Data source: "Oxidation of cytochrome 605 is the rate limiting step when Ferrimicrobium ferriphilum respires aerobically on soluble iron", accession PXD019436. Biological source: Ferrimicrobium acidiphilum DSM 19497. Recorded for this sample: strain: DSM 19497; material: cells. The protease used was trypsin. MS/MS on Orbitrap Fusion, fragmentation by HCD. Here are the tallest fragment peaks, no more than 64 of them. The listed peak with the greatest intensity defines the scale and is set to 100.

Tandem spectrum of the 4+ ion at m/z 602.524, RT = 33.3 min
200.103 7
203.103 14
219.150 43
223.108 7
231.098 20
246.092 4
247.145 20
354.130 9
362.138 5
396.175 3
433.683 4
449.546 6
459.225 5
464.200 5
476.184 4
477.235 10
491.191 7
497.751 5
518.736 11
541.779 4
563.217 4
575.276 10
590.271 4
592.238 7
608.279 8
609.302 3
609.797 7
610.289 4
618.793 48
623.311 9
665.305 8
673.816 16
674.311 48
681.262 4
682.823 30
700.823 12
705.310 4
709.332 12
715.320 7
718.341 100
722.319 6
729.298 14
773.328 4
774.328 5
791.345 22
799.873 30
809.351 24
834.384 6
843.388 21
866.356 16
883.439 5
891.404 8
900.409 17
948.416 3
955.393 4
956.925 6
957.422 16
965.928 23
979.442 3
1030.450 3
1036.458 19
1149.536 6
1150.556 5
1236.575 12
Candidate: FVTEMNSYAQSLGLHHTHYGD, probability 99%
Elemental formula: C106H151N29O34S
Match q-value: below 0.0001
Protein match: D-alanyl-D-alanine carboxypeptidase (FEAC_08450, A0A0D8FWD0)
Protein positions: 191-211
Observed mass: 2406.067 Da
Peptide ends: one end was not made by the enzyme
Residues the ladder does not order: F1-V2, Y19-D21
Ion assignments:
  200.103 internal-AQ
  203.103 internal-TE-CO
  219.150 a2
  231.098 internal-TE
  246.092 internal-MN
  247.145 b2
  354.130 y3
  362.138 internal-TEM
  433.683 y7++
  459.225 b4-H2O
  476.184 internal-TEMN
  477.235 b4
  491.191 y4
  518.736 y9++
  575.276 y10++
  590.271 b5-H2O
  592.238 y5
  608.279 b5
  618.793 y11++
  673.816 y12-H2O++
  674.311 y12-NH3++
  682.823 y12++
  709.332 y13-H2O++
  718.341 y13++
  722.319 b6
  729.298 y6
  791.345 b7-H2O
  799.873 y14++
  809.351 b7
  834.384 y15-H2O++
  843.388 y15++
  866.356 y7
  891.404 y16-H2O++
  900.409 y16++
  955.393 b8-NH3
  956.925 y17-H2O++
  957.422 y17-NH3++
  965.928 y17++
  979.442 y8
  1030.450 y18++
  1036.458 y9
  1149.536 y10
  1236.575 y11